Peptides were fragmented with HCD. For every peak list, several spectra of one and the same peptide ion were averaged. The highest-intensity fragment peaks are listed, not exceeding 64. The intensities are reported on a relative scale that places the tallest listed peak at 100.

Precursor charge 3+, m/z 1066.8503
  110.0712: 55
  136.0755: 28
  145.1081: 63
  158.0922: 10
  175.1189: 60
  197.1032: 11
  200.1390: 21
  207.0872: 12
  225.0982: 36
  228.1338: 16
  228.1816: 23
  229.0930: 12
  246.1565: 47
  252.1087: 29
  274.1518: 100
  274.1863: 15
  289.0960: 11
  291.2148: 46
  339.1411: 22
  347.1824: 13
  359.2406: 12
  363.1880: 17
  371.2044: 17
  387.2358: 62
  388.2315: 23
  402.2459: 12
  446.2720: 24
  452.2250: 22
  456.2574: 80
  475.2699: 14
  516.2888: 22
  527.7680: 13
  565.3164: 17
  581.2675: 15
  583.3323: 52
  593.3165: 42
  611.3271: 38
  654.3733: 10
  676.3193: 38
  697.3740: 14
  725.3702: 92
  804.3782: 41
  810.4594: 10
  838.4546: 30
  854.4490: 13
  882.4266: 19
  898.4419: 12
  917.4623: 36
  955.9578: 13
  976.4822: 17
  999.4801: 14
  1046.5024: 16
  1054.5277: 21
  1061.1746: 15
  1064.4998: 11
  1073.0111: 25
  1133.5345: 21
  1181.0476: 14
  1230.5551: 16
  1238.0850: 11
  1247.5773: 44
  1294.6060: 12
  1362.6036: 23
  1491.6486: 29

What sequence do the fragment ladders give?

The precursor at m/z 1066.8503, charge 3+, has a neutral mass of 3197.529 Da.

y ladder (C-terminus first), start = water + proton (19.018):
y1 175.1189: +156.1011 = R
y2 274.1863: +99.0674 = V
y3 388.2315: +114.0452 = N
y4 516.2888: +128.0573 = Q
y(n) 676.3193: +160.0305 = maybe C + G; order not shown
y(n) 804.3782: +128.0589 = Q
y(n) 917.4623: +113.0841 = L/I
y(n) 1046.5024: +129.0401 = E
y(n) 1133.5345: +87.0321 = S
y(n) 1247.5773: +114.0428 = N
y(n) 1362.6036: +115.0263 = D
y(n) 1491.6486: +129.0450 = E
The last y ion falls 1706.89 short of MH+, which corresponds to unidentified residues

From a start of one proton (1.007), the b ions read from the N-terminal end:
b1 274.1518: +273.1445 = E with the terminal +144.10
b2 387.2358: +113.0840 = L/I
b4 611.3271: +224.0913 = maybe H + S; order not shown
b5 725.3702: +114.0431 = N
b6 838.4546: +113.0844 = L/I
b8 1054.5277: +216.0731 = maybe D + T, or E + S; order not shown

Joining the ladders at b 1054.5277 and y 1491.6486: 653.37 = unidentified residues

Partial sequence: (itraq4)-EL<224.0913>NL<216.0731><653.37>EDNSELQ<160.0305>QNVR. Read L as L or I.

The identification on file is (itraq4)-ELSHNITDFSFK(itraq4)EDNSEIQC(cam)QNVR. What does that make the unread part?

224.0913 = SH (calculated 224.091)
216.0731 = TD (calculated 216.075)
653.37 = FSFK(itraq4) (calculated 653.366)
160.0305 = C(cam) (calculated 160.031)
Peptide mass: 3197.529 Da (calculated).

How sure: 0.99
Peak labels:
y1: 175.1189
y2: 274.1863
y3: 388.2315
y4: 516.2888
y5: 676.3193
y6: 804.3782
y7: 917.4623
y8: 1046.5024
y9: 1133.5345
y10: 1247.5773
y11: 1362.6036
y12: 1491.6486
y13²⁺: 882.4266
y14²⁺: 955.9578
y15²⁺: 999.4801
y16²⁺: 1073.0111
y18²⁺: 1181.0476
y20²⁺: 1294.6060
b1: 274.1518
b2: 387.2358
b4: 611.3271
b5: 725.3702
b5²⁺: 363.1880
b6: 838.4546
b8: 1054.5277
b8²⁺: 527.7680
b12²⁺: 854.4490
b14²⁺: 976.4822
y1-NH3: 158.0922
y3-NH3: 371.2044
y10-NH3: 1230.5551
y16-NH3²⁺: 1064.4998
b3-H2O: 456.2574
b4-H2O: 593.3165
a1: 246.1565
a2: 359.2406
a3: 446.2720
a4: 583.3323
a5: 697.3740
a6: 810.4594
parent-NH3³⁺: 1061.1746
internal SH-CO: 197.1032
internal NI-CO: 200.1390
internal SH-H2O: 207.0872
internal SH: 225.0982
internal NI: 228.1338
internal HN: 252.1087
internal QC(cam): 289.0960
internal SHN: 339.1411
internal K(itraq4)E: 402.2459
internal LSHN: 452.2250
internal FSFK(itraq4): 654.3733
imm. H: 110.0712
cleaved tag: 145.1081